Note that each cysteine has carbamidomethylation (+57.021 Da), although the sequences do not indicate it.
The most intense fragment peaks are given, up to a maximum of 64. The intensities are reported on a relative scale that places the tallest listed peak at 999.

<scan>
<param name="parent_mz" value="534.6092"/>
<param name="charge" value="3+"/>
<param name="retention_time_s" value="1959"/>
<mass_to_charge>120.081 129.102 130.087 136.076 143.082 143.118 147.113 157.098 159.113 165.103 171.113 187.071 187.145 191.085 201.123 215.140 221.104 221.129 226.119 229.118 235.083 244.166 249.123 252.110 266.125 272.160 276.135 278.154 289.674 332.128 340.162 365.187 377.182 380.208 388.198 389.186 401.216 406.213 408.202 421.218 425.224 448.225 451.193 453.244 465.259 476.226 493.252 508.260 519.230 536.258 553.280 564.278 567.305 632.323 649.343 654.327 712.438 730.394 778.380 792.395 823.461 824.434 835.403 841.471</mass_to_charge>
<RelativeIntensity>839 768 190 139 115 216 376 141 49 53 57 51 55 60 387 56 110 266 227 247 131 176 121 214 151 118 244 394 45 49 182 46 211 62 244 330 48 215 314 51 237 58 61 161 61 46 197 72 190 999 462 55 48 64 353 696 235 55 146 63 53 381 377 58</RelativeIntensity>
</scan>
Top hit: (carb)-LNHQLEGLTFQMK
Reliability: 0.90
Elemental formula: C70H112N20O21S | Calculated monoisotopic mass: 1600.8032 Da | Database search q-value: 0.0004 | Protein: Apolipoprotein A-IV (APOA4, P06727) | Location: 234-246 | Protein's organism: Homo sapiens | Residues the ladder does not order: N2-H3
Peak labels: imm F (120.081); a1+ (129.102); y1-NH3+ (130.087); internal GL-CO (143.118); y1+ (147.113); b1+ (157.098); internal GL (171.113); internal EG (187.071); internal LT-CO (187.145); internal LT (215.140); internal TF-CO (221.129); internal TF (249.123); internal NH (252.110); internal HQ (266.125); internal GLT (272.160); internal FQ (276.135); y2+ (278.154); internal TFQ (377.182); a3+ (380.208); y3-NH3+ (389.186); y3+ (406.213); b3+ (408.202); internal NHQL (493.252); a4+ (508.260); b4-NH3+ (519.230); b4+ (536.258); y4+ (553.280); b5+ (649.343); y5+ (654.327); b6+ (778.380); y7+ (824.434); b7+ (835.403)

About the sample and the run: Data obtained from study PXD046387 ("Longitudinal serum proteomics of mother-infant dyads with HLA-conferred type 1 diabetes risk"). Sample species: Homo sapiens. Experimental condition: material: serum; clinical group: HLA-conferred type 1 diabetes risk. Proteolysis: trypsin. Fragmentation was carried out by HCD, with Q Exactive HF as the instrument.